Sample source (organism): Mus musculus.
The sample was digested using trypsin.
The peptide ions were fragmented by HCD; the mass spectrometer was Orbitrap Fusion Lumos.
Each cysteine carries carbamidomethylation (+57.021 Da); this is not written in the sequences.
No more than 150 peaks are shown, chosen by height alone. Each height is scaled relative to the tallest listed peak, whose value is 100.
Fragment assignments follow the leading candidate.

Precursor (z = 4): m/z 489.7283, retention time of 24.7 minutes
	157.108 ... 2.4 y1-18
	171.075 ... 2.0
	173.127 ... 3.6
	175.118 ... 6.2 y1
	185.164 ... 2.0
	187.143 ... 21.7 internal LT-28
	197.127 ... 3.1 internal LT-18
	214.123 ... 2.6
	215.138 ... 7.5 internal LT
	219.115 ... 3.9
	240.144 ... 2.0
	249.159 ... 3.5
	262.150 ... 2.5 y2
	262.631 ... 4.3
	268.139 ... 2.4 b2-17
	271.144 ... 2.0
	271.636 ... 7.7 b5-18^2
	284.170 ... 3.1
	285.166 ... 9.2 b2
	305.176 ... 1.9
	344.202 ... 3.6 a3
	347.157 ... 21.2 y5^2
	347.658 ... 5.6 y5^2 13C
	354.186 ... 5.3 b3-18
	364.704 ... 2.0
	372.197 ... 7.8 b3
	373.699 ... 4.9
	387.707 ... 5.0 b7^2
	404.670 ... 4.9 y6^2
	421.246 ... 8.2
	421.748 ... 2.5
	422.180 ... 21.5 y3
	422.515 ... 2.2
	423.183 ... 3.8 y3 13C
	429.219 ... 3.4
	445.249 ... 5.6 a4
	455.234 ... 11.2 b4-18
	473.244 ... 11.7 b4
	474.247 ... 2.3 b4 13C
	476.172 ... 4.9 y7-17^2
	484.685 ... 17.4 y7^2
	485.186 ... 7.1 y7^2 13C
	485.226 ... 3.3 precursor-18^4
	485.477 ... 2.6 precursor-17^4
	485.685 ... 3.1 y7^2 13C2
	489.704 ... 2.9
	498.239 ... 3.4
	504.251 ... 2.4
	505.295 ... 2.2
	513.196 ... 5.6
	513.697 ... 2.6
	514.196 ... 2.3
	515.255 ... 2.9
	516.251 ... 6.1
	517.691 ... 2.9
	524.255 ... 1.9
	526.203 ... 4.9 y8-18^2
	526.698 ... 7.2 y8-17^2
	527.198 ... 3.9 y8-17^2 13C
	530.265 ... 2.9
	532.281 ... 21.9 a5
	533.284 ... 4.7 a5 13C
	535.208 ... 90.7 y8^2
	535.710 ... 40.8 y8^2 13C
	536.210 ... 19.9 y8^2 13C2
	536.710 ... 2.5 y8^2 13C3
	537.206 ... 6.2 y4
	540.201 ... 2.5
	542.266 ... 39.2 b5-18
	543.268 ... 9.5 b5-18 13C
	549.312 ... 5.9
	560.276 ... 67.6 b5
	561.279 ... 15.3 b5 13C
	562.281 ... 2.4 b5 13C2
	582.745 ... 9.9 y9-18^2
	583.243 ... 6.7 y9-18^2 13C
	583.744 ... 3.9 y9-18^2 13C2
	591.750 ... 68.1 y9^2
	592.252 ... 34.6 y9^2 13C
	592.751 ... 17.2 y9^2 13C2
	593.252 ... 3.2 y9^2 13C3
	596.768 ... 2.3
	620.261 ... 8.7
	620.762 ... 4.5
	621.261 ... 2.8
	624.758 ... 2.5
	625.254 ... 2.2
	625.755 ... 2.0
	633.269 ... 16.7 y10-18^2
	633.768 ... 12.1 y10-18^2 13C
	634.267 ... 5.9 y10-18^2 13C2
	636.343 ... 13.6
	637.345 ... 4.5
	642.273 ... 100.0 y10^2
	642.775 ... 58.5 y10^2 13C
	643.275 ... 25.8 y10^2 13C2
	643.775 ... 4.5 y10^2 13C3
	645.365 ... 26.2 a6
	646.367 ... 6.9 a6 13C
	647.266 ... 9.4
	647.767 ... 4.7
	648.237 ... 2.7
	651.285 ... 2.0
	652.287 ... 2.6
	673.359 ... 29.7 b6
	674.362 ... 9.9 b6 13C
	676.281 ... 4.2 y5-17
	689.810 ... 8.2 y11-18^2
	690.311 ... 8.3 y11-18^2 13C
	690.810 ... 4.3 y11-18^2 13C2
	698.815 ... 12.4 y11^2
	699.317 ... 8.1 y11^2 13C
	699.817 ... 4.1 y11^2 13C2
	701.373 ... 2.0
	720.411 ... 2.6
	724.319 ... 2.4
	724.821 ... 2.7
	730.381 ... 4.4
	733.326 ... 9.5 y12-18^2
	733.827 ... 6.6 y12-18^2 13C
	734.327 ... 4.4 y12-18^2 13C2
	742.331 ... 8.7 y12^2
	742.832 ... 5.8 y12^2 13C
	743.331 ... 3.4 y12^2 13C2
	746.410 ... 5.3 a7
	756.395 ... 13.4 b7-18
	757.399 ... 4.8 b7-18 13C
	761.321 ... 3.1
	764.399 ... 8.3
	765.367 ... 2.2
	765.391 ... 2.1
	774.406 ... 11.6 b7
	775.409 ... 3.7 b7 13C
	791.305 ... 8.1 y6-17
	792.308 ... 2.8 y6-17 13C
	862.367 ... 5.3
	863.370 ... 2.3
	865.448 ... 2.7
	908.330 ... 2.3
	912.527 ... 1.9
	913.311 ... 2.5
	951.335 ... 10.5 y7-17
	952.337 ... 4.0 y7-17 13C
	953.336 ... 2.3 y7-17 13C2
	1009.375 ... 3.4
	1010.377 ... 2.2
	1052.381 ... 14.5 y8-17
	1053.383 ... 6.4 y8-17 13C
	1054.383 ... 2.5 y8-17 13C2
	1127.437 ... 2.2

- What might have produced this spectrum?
  RQSTSLTLTCDRDCSR 99%

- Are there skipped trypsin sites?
  missed=2; after R1 and R12.

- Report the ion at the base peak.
  The peak at m/z 642.273 comes from y10^2, that is, the last 10 residues (TLTCDRDCSR), charge 2+.

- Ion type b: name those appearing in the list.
  b2, b3, b4, b5, b6 and b7.